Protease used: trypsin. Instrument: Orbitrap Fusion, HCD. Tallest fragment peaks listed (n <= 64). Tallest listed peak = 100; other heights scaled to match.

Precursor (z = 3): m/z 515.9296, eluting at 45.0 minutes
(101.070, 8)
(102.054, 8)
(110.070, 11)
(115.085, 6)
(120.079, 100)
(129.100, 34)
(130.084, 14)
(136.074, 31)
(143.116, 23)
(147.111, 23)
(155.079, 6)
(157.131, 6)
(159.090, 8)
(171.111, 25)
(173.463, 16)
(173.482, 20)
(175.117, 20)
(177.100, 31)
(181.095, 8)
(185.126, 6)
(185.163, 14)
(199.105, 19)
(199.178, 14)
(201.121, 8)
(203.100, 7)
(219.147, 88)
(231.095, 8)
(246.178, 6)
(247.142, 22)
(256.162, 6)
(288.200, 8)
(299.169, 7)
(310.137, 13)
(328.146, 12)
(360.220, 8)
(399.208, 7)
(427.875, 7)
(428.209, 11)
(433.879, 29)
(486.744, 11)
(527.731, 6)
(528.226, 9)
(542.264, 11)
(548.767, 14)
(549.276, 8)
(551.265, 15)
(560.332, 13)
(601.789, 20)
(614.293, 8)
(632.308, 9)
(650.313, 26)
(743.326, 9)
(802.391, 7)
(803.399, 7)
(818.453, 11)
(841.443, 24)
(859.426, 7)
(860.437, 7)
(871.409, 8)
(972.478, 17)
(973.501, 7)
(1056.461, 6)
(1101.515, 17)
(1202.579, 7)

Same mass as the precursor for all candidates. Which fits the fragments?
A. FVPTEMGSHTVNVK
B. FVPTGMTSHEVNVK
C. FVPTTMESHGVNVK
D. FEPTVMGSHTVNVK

Chosen: A (FVPTEMGSHTVNVK).

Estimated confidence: firm, 99%
Ion assignments: 120.079 [imm(F)] | 219.147 [a2] | 129.100 [y1-H2O] | 433.879 [y12^3] | 650.313 [y12^2] | 171.111 [PT-CO internal] | 841.443 [y8] | 147.111 [y1] | 247.142 [b2] | 601.789 [y11^2] | 199.105 [PT internal] | 972.478 [y9] | 1101.515 [y10] | 551.265 [y10^2] | 130.084 [y1-NH3] | 560.332 [y5] | 310.137 [PTE-H2O internal] | 328.146 [PTE internal] | 110.070 [imm(H)] | 486.744 [y9^2] | 542.264 [y10-H2O^2] | 102.054 [imm(E)] | 231.095 [TE internal] | 181.095 [PT-H2O internal] | 201.121 [TV internal] | 360.220 [y3] | 203.100 [TE-CO internal] | 1202.579 [y11] | 246.178 [y2]